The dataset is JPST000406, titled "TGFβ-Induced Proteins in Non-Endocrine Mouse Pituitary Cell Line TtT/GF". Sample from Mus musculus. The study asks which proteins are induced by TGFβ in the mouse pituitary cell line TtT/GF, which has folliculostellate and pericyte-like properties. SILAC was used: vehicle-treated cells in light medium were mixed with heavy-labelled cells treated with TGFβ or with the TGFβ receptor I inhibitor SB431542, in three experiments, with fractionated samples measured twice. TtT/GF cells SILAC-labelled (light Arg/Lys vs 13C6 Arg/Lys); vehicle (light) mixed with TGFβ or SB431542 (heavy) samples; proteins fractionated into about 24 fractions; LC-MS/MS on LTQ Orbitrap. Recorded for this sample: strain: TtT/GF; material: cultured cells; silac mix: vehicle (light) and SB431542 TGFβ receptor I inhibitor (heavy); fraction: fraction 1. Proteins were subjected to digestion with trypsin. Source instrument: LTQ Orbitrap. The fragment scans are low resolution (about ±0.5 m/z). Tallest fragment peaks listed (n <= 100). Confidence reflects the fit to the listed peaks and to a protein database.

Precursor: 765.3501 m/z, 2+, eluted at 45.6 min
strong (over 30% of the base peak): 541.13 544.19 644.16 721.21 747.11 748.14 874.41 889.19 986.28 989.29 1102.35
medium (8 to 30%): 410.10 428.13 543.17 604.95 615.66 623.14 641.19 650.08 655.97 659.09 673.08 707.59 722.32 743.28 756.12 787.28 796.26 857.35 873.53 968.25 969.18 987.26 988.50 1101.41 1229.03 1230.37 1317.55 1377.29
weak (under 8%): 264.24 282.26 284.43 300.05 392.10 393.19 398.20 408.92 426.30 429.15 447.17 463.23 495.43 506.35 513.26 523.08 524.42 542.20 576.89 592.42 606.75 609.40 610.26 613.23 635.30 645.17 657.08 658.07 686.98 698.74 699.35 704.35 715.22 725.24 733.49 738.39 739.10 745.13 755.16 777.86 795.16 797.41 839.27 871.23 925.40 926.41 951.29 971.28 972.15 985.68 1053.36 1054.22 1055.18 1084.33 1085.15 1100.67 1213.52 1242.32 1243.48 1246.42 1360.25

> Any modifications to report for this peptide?
Yes, namely a heavy SILAC label on K13.

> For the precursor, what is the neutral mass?
Neutral mass = 2 × (m/z − 1.00728) = 1528.686 Da.

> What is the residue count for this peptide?
The peptide has 13 residues.

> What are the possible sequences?
DPSQIDSNEPYMK(+6.02) (high, 99%)

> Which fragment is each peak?
- 447.17: y3
- 544.19: y4
- 673.08: y5
- 787.28: y6
- 874.41: y7
- 989.29: y8
- 1102.35: y9
- 1230.37: y10
- 615.66: y10 2+
- 1317.55: y11
- 659.09: y11 2+
- 707.59: y12 2+
- 300.05: b3
- 428.13: b4
- 541.13: b5
- 743.28: b7
- 986.28: b9
- 1246.42: b11
- 1377.29: b12
- 971.28: y8-H2O
- 1084.33: y9-H2O
- 410.10: b4-H2O
- 523.08: b5-H2O
- 725.24: b7-H2O
- 839.27: b8-H2O
- 968.25: b9-H2O
- 969.18: b9-NH3
- 513.26: a5
- 715.22: a7
- 857.35: b8 or y7-NH3
- 756.12: precursor-H2O 2+
- 542.20: b5 13C
- 972.15: y8-H2O 13C
- 987.26: b9 13C
- 1085.15: y9-H2O 13C

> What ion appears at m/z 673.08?
The peak at m/z 673.08 is assigned to y5, which represents the last 5 residues (EPYMK), charge 1+.

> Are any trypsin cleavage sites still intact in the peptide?
It has none.

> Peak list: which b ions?
b3, b4, b5, b7, b9, b11 and b12.